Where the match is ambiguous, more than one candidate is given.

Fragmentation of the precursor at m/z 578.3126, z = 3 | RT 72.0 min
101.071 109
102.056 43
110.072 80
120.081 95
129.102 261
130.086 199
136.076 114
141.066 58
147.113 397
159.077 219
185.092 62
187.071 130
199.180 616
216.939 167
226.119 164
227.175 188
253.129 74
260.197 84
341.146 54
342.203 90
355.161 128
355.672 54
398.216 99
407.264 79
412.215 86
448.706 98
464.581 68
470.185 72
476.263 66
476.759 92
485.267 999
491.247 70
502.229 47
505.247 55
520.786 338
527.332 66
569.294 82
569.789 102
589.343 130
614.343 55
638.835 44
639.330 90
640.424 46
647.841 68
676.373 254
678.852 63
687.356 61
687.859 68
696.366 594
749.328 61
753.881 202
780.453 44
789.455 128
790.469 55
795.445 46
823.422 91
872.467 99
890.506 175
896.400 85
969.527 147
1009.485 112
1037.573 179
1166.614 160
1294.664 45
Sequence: LLDPQEFTLSGTQRK 0.99
Mods: none; Elemental formula: C76H125N21O25; Theoretical neutral mass: 1731.9155 Da; Share of listed intensity explained: 50%; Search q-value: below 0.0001; Protein's organism: Mus musculus; Residues whose order the peaks leave open: G11-R14
Fragment assignments:
a2 199.18
y1 147.11
y1-H2O 129.10
y6 676.37
internal GT 159.08
y13 2+ 753.88
y1-NH3 130.09
b2 227.18
y9 1037.57
y8 890.51
internal PQ 226.12
y10 1166.61
y5 589.34
internal PQE 355.16
y7 789.46
imm Q 101.07
imm F 120.08
b3 342.20
y11-NH3 2+ 639.33
internal DPQE 470.19
internal EFTL 491.25
y12-NH3 2+ 687.86
y12 3+ 464.58
y11 2+ 647.84
y12-H2O 2+ 687.36
internal GT-H2O 141.07
internal DPQ 341.15
internal PQEF 502.23
y11 1294.66
y11-H2O 2+ 638.84
imm E 102.06

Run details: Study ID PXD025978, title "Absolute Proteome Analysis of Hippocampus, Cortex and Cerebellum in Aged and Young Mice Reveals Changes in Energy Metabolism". The sample originates from Mus musculus. Conditions of this sample: strain: C57BL/10J; extract: SDS lysate, MED FASP LysC and trypsin digest. Protease for the digest: trypsin. These are HCD spectra acquired on Q Exactive HF.